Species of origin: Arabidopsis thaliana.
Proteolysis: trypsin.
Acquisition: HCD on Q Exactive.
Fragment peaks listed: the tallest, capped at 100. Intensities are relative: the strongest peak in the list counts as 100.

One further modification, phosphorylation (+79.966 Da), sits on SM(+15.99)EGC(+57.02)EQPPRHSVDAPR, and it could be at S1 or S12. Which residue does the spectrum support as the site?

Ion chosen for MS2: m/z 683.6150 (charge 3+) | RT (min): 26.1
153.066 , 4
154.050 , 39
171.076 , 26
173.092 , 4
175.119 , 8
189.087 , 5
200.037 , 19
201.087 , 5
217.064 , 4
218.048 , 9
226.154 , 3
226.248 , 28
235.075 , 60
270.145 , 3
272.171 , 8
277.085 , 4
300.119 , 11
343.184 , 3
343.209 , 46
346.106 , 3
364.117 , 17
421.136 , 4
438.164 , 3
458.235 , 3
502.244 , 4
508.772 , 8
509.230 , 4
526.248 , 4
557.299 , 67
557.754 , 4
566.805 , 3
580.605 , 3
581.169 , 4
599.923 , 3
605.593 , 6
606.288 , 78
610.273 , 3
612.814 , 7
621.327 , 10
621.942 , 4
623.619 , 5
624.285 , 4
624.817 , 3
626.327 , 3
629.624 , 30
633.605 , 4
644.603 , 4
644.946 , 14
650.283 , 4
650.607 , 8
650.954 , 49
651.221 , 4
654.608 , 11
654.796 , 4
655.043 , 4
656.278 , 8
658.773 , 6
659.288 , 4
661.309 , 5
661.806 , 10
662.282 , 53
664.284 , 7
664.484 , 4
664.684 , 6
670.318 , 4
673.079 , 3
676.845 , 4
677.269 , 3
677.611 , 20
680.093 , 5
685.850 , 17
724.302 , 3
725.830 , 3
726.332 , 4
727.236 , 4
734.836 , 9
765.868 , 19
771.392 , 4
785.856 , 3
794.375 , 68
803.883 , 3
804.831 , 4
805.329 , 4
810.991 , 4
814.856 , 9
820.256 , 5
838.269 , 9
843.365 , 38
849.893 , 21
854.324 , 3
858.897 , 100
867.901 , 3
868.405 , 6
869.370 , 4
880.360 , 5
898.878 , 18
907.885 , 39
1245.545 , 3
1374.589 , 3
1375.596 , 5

The modification is on S12: SM(+15.99)EGC(+57.02)EQPPRHS(+79.97)VDAPR. The signal assigned to b2 at 235.075, y10²⁺ at 606.288 and y15²⁺ at 907.885 is compatible with S12 and not with S1.

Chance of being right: 99%
Assignments: 858.90 is y15-H3PO4²⁺, 606.29 is y10²⁺, 794.38 is y14-H3PO4²⁺, 557.30 is y5, 235.08 is b2, 662.28 is p-CH4SO³⁺, 650.95 is p-H3PO4³⁺, 343.21 is y3, 907.89 is y15²⁺, 843.37 is y14²⁺, 171.08 is b2-CH4SO, 677.61 is p-H2O³⁺, 765.87 is y13-H3PO4²⁺, 898.88 is y15-H2O²⁺, 364.12 is b3, 685.85 is y12-H3PO4²⁺, 654.61 is y16³⁺, 300.12 is b3-CH4SO, 661.81 is y11-NH3²⁺, 621.33 is y11-H3PO4²⁺, 838.27 is b7, 734.84 is y12²⁺, 814.86 is y13²⁺, 508.77 is y9-H3PO4²⁺, 272.17 is y2, 175.12 is y1, 605.59 is y15³⁺, 820.26 is b7-H2O, 661.31 is y11-H2O²⁺, 726.33 is y12-H2O²⁺ 13C, 670.32 is y11²⁺, 805.33 is b14-H3PO4²⁺ 13C, 421.14 is b4, 804.83 is b14-H3PO4²⁺, 509.23 is y8²⁺, 581.17 is b5, 217.06 is b2-H2O, 277.09 is internal M(+15.99)E, 626.33 is y6-H3PO4, 458.24 is y4, 725.83 is y12-H2O²⁺, 724.30 is y6, 346.11 is b3-H2O